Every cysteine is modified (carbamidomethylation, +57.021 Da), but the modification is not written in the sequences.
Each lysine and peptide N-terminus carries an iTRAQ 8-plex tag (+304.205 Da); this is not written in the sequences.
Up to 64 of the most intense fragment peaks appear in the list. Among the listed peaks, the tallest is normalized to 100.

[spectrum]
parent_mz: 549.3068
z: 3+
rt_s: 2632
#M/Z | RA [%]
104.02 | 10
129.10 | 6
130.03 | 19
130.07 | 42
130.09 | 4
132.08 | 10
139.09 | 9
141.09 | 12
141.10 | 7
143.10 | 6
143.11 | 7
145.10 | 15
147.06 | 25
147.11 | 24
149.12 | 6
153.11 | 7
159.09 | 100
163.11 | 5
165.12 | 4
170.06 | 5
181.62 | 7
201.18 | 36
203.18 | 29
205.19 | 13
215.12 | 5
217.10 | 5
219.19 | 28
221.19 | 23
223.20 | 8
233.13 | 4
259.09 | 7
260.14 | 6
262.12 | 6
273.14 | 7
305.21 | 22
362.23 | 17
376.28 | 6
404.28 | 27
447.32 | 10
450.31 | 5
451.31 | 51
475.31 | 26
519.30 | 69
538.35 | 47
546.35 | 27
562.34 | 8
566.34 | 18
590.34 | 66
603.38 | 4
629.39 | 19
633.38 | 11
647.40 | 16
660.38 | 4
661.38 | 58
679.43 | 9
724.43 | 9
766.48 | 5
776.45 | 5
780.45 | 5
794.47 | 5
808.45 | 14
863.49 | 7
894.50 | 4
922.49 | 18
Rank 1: VDAAFNWSK (0.99)
PTMs: only the fixed ones | Calculated mass: 1644.9085 Da | Measured neutral mass: 1644.899 Da
Peak labels:
- 451.31: y1
- 538.35: y2
- 724.43: y3
- 404.28: b1
- 519.30: b2
- 590.34: b3
- 661.38: b4
- 808.45: b5
- 922.49: b6
- 376.28: a1
- 562.34: a3
- 633.38: a4
- 780.45: a5
- 894.50: a6
- 262.12: FN internal
- 159.09: immonium W
- 305.21: tag ion

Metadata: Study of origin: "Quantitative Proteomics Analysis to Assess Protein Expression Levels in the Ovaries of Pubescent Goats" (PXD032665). Source species: Capra hircus. Digested with trypsin. Recorded on Q Exactive HF.